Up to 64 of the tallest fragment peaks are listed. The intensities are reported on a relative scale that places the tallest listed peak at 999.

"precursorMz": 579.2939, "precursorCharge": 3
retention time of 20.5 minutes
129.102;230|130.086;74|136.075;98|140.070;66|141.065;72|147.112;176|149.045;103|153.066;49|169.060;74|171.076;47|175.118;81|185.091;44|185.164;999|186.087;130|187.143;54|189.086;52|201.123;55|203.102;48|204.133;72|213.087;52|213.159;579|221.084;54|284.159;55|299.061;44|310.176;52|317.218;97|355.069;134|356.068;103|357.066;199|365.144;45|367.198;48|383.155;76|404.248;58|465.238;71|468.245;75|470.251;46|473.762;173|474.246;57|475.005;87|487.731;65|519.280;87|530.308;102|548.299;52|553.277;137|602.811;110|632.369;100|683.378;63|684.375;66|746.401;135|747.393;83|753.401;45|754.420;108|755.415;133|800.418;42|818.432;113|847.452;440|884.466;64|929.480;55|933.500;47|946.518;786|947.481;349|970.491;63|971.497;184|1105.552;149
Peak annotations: y1 = 147.112, y9 = 933.500, y11 = 1105.552, y11(2+) = 553.277, y12(2+) = 602.811, y15(2+) = 753.401, y1-18 = 129.102, y1-17 = 130.086, b2-18 = 213.087, a2 = 203.102
Candidate: ETSTIVGDGSTQDAVKK
Conf.: fairly confident
Intensity explained: 13%
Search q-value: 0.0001
Source protein: Chaperonin 60 subunit beta 1, chloroplastic (CPN60B1, P21240)
Species: Arabidopsis thaliana
Precursor neutral mass: 1734.860 Da
Residues the ladder does not order: E1-T2, S3-I5, G7-D8, G9-K16

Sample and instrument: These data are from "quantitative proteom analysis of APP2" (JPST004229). Sample: Arabidopsis thaliana. Cleavage enzyme: trypsin. The spectra come from Orbitrap Exploris 480, and fragmentation was by HCD.